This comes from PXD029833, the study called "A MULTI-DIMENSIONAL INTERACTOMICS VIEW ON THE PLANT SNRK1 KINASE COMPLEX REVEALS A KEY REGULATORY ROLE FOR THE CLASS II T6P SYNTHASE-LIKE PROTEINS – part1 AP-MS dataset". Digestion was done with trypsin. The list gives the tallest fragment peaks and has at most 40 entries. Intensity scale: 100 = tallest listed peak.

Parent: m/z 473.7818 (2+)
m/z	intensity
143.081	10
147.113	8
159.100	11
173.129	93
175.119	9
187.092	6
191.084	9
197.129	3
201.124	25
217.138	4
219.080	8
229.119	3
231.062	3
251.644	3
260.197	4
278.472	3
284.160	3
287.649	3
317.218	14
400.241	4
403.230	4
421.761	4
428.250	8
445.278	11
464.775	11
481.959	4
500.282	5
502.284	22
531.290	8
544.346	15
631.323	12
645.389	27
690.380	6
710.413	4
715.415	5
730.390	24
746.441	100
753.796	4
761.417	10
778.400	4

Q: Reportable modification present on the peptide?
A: No modifications to list.

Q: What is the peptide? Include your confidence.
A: SLTTVQGLK (99%)

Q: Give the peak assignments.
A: [(147.113, "y1"), (173.129, "a2"), (201.124, "b2"), (260.197, "y2"), (284.160, "b3-H2O"), (317.218, "y3"), (428.250, "y4-NH3"), (445.278, "y4"), (464.775, "precursor-H2O++"), (502.284, "b5"), (544.346, "y5"), (645.389, "y6"), (746.441, "y7")]

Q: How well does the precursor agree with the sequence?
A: m/z (calc) = 473.7820; error = -0.5 ppm.

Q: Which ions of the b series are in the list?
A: b2 and b5.

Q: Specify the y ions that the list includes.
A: y1, y2, y3, y4, y5, y6 and y7.

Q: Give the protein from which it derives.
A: Protein translation factor SUI1 homolog 1 (At4g27130, P41568), residues 43 to 51 (not unique: other genes encoding it, 6).